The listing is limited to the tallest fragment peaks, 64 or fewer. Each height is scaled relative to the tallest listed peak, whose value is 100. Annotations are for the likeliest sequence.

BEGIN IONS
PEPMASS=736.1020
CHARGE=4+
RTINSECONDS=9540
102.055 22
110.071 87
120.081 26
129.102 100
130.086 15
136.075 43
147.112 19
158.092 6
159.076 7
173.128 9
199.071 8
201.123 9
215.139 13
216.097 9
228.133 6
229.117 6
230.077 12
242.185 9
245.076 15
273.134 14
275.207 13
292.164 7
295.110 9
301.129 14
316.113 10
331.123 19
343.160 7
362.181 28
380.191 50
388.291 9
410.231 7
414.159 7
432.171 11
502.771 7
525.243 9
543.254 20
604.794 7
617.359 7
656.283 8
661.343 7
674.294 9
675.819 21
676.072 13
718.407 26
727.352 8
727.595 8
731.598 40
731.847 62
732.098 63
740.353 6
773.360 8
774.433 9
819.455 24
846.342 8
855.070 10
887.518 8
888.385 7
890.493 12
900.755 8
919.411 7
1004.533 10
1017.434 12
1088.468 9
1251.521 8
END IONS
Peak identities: {"102.055": "a1", "110.071": "imm(H)", "129.102": "y1-H2O", "130.086": "y1-NH3", "136.075": "imm(Y)", "147.112": "y1", "201.123": "internal-VE-CO", "215.139": "a2", "216.097": "internal-TN", "229.117": "internal-VE", "230.077": "internal-ND", "242.185": "internal-LK", "245.076": "internal-DE", "273.134": "internal-HY-CO", "275.207": "y2", "292.164": "internal-YK", "295.110": "internal-YM", "301.129": "internal-HY", "316.113": "internal-DEA", "331.123": "internal-NDT", "343.160": "internal-VEN", "362.181": "b3-H2O", "380.191": "b3", "388.291": "y3", "410.231": "y7 2+", "432.171": "internal-HYM", "502.771": "y9 2+", "525.243": "b4-H2O", "543.254": "b4", "617.359": "y5", "656.283": "b5-H2O", "674.294": "b5", "718.407": "y6", "731.598": "precursor-H2O 4+", "731.847": "precursor-NH3 4+", "732.098": "precursor-NH3 4+ isotope", "773.360": "b6", "819.455": "y7", "888.385": "b7", "890.493": "y8", "1004.533": "y9", "1017.434": "b8", "1088.468": "b9", "1251.521": "b10"}
What it could be:
* ELHYMVDEAYKVENDTNATTNDLKK - 0.99
Modifications: none | Bond coverage: 16 of 24 | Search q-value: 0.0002 | Residues the ladder does not order: E1-H3, K11-T16, N21-D22

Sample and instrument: The biological material was derived from Brugia malayi. Worm lysis in SDS/DTT, FASP trypsin digestion, optional Fbs1-GYR N-glycopeptide enrichment, PNGase F deglycosylation in 18O water; nanoLC C18 (Aurora 25 cm) 180 min gradient, Q Exactive, top-10 stepped-energy HCD, technical triplicates. Sample conditions: material: whole worms; time: adult male; treatment: PNGase F deglycosylation in 18O water; extract: total tryptic peptides (no enrichment). Peptides were produced with trypsin as the protease. For these measurements the instrument was Q Exactive.